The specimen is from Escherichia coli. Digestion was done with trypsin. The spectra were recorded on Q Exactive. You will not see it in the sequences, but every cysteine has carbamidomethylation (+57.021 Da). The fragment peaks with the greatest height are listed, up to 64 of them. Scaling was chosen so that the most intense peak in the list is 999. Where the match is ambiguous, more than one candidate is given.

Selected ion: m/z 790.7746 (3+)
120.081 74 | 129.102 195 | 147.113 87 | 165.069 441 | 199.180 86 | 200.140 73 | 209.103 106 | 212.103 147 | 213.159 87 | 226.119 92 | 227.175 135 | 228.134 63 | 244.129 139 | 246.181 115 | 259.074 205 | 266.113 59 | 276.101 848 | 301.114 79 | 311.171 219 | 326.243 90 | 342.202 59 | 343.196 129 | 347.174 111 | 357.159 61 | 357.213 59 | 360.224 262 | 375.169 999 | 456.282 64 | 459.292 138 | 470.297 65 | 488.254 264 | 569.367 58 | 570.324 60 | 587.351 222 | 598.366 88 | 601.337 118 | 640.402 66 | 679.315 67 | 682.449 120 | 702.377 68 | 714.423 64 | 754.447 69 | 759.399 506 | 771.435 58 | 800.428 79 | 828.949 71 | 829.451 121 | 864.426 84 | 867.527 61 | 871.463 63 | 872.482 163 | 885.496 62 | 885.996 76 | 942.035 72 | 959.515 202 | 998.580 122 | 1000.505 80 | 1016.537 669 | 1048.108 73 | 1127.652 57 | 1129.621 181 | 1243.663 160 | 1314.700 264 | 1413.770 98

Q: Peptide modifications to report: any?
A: Yes; oxidation on M1.

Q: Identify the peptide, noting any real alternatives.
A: M(ox)QVILLDKVANLGSLGDQVNVK (very high)

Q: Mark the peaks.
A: b3 375.169, b2 276.101, y10 1016.537, y7 759.399, b4 488.254, y13 1314.700, y3 360.224, y5 587.351, b3-CH4SO 311.171, b2-NH3 259.074, y9 959.515, y1-H2O 129.102, y11 1129.621, y8 872.482, y12 1243.663, b2-CH4SO 212.103, internal DK 244.129, y4 459.292, internal IL 227.175, y3-NH3 343.196, y19^2+ 998.580, b7 829.451, b5 601.337, y2 246.181, a3 347.174, y14 1413.770, internal VIL 326.243, y1 147.113, internal VI 213.159, internal IL-CO 199.180, internal GDQ 301.114, y17^2+ isotope 885.996, y20^2+ 1048.108, internal QV-CO 200.140, y18^2+ 942.035, y16^2+ 828.949, y6 702.377, internal LLDK 470.297, internal LDKV 456.282, b6 714.423, internal QV 228.134, y17^2+ 885.496, b3-H2O 357.159, y5-NH3 570.324, internal LLD 342.202, internal LDK 357.213, y15^2+ 771.435, b10 1127.652

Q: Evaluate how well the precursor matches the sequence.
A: Since the calculated m/z is 790.7736, the error works out to +1.3 ppm.